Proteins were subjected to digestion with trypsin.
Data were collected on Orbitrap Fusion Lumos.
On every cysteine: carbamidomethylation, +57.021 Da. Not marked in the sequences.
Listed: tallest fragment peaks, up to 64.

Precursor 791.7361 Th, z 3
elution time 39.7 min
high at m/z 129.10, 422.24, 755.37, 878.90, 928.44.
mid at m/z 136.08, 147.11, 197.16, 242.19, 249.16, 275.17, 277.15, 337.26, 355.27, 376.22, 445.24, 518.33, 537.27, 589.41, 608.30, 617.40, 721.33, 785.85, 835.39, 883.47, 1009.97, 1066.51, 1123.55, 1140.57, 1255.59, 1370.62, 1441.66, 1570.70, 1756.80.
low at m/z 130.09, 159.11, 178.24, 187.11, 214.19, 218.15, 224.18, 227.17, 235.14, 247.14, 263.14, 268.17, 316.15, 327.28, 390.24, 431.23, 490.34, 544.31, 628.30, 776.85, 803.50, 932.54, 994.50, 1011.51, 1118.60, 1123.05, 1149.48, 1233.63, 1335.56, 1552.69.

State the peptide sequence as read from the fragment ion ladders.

For precursor m/z 791.7361 and charge 3+: neutral mass 2372.186 Da.

y ions, from the C-terminus, starting at water plus a proton (19.018):
y1 147.11: +128.09 = K
y2 218.15: +71.04 = A
y3 275.17: +57.02 = G
y4 422.24: +147.07 = F
y5 537.27: +115.03 = D
y6 608.30: +71.03 = A
y7 755.37: +147.07 = F
y8 883.47: +128.10 = K
y10 1140.57: +257.10 = possibly A + W, or C(+57.02) + P, or E + Q (order not shown)
y11 1255.59: +115.02 = D
y12 1370.62: +115.03 = D
y13 1441.66: +71.04 = A
y14 1570.70: +129.04 = E
y16 1756.80: +186.10 = possibly S + V (order not shown)
From the last y ion up to MH+: 616.39 = a stretch of undetermined residues

b ladder, read from the N-terminal end, beginning with a proton (1.007):
b2 242.19: +241.18 = possibly K + L/I (order not shown)
b3 355.27: +113.08 = L/I
b4 518.33: +163.06 = Y
b5 617.40: +99.07 = V
b7 803.50: +186.10 = possibly S + V (order not shown)
b8 932.54: +129.04 = E
b(n) 1118.60: +186.06 = possibly W, or A + D, or E + G (order not shown)
b(n) 1233.63: +115.03 = D

These steps get as far as <gap 241.18>LYV<gap 186.10>EADD<gap 257.10>KFADFGAK, leaving the gaps open. Leu and Ile weigh the same, so both are written L.

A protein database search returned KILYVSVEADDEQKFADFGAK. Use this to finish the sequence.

The gap of 241.18 is KI, calculated 241.179.
The gap of 186.10 is SV, calculated 186.100.
The gap of 257.10 is EQ, calculated 257.101.
The peptide's calculated mass is 2372.190 Da.

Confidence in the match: secure, 99%
Peak assignments:
129.10 → y1-H2O
422.24 → y4
755.37 → y7
878.90 → y16²⁺
928.44 → y17²⁺
1066.51 → y19²⁺
1009.97 → y18²⁺
277.15 → internal LY
1441.66 → y13
883.47 → y8
608.30 → y6
1570.70 → y14
1370.62 → y12
136.08 → imm(Y)
785.85 → y14²⁺
147.11 → y1
721.33 → y13²⁺
617.40 → b5
835.39 → y15²⁺
1255.59 → y11
275.17 → y3
249.16 → internal LY-CO
242.19 → b2
1756.80 → y16
537.27 → y5
355.27 → b3
1140.57 → y10
1123.55 → y20²⁺ M+1
376.22 → internal LYV
589.41 → a5
337.26 → b3-H2O
518.33 → b4
490.34 → a4
187.11 → internal VS
218.15 → y2
235.14 → internal YV-CO
628.30 → y11²⁺
214.19 → a2
159.11 → internal VS-CO
327.28 → a3
803.50 → b7
1552.69 → y14-H2O
224.18 → b2-H2O
316.15 → internal SVE
130.09 → y1-NH3
1123.05 → y20²⁺
227.17 → internal IL
994.50 → y9-NH3
390.24 → internal ILY
1118.60 → b10
776.85 → y14-H2O²⁺
1233.63 → b11
263.14 → internal YV
932.54 → b8